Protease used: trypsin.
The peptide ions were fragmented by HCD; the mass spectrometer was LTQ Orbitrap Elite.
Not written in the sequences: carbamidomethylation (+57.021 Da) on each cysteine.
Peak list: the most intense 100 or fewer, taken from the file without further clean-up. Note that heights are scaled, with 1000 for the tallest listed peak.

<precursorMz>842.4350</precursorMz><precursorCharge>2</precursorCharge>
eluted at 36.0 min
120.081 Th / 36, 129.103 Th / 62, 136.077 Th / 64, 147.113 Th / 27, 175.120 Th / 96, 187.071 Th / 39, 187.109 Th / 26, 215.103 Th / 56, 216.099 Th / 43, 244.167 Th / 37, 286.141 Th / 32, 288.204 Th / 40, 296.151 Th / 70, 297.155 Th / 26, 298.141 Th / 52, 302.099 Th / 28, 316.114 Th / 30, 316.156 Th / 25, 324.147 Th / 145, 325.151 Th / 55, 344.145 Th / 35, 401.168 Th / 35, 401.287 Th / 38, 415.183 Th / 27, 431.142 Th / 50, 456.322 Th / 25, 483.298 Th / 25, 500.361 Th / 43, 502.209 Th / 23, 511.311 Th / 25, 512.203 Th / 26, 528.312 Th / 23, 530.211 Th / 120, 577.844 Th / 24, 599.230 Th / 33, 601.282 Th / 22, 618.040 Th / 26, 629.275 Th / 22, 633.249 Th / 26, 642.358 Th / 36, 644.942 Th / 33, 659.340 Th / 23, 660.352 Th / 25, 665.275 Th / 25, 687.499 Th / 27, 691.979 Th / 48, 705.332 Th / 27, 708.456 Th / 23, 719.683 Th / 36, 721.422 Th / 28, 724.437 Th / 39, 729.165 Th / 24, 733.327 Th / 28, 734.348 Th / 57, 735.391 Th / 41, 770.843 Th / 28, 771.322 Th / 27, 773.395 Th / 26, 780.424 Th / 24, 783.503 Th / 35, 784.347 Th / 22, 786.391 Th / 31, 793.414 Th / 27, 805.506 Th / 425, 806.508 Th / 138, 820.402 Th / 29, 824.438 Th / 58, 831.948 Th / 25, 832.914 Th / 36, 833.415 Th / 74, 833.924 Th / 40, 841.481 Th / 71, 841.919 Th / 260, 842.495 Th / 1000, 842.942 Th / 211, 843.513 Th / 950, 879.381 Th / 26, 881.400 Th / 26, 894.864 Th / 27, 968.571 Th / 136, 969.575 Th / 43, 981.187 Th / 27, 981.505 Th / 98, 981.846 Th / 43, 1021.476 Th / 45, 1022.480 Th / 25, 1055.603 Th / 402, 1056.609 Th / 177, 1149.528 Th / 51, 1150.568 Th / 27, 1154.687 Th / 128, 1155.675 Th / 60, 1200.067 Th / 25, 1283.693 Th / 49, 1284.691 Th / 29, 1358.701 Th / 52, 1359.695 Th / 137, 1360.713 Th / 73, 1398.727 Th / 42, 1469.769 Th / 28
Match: VDADEVSYPAHVILR, 0.99
Modified residues: none
Elemental formula: C75H118N20O24
Precursor error: -4.4 ppm
Explained intensity: 35%
Cleavages seen: 12 of 14
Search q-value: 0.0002
Ion assignments:
m/z 136.077: imm(Y)
m/z 175.120: y1+
m/z 187.071: int DA
m/z 187.109: a2+
m/z 215.103: b2+
m/z 286.141: b3+
m/z 288.204: y2+
m/z 302.099: int DAD
m/z 316.114: int ADE
m/z 344.145: int DEV
m/z 401.168: b4+
m/z 401.287: y3+
m/z 415.183: int ADEV
m/z 431.142: int DADE
m/z 500.361: y4+
m/z 512.203: b5-H2O+
m/z 528.312: y9++
m/z 530.211: b5+
m/z 577.844: y10++
m/z 601.282: a6+
m/z 629.275: b6+
m/z 642.358: y11++
m/z 708.456: y6+
m/z 735.391: y13++
m/z 805.506: y7+
m/z 806.508: y7+ iso1
m/z 879.381: b8+
m/z 968.571: y8+
m/z 969.575: y8+ iso1
m/z 1055.603: y9+
m/z 1056.609: y9+ iso1
m/z 1154.687: y10+
m/z 1283.693: y11+
m/z 1284.691: y11+ iso1
m/z 1398.727: y12+
m/z 1469.769: y13+